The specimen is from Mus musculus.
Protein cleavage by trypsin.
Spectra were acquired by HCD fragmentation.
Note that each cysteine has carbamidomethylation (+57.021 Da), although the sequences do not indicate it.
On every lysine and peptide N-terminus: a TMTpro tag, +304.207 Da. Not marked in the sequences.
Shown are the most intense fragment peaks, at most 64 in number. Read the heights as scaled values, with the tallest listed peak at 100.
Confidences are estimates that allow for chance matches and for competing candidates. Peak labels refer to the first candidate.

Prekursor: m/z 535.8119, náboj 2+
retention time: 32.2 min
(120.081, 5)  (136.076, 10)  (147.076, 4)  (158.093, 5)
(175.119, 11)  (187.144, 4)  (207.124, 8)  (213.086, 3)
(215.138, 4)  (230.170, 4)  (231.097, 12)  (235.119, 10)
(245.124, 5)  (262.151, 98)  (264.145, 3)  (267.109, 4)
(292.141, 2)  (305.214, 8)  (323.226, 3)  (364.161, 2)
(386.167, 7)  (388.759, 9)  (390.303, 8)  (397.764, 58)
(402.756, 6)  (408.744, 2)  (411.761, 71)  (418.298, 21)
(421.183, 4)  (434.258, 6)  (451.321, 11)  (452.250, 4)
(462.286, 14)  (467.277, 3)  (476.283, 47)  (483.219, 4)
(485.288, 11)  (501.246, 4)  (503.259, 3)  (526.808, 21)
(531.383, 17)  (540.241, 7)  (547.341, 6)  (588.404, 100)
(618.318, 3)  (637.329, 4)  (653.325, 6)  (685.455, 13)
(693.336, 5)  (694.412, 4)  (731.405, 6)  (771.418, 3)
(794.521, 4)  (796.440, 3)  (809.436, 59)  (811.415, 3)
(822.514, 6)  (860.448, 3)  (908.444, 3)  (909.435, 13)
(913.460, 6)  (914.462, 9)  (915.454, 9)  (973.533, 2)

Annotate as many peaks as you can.
386.167  y3 +HET
483.219  y4 +P
540.241  y5 +G
653.325  y6 +L
418.298  b1 +L
531.383  b2 +L
588.404  b3 +G
685.455  b4 +P
822.514  b5 +H
411.761  b5^2
476.283  b6^2 +E
231.097  y2-H2O
402.756  b5-H2O^2
467.277  b6-H2O^2
390.303  a1
794.521  a5
526.808  precursor-H2O^2
207.124  int PH-CO
235.119  int PH
267.109  int HE
292.141  int GPH
364.161  int PHE
421.183  int GPHE
305.214  cleaved tag

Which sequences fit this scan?
LLGPHET
How sure: secure
Also possible: none close

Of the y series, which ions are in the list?
y3, y4, y5 and y6.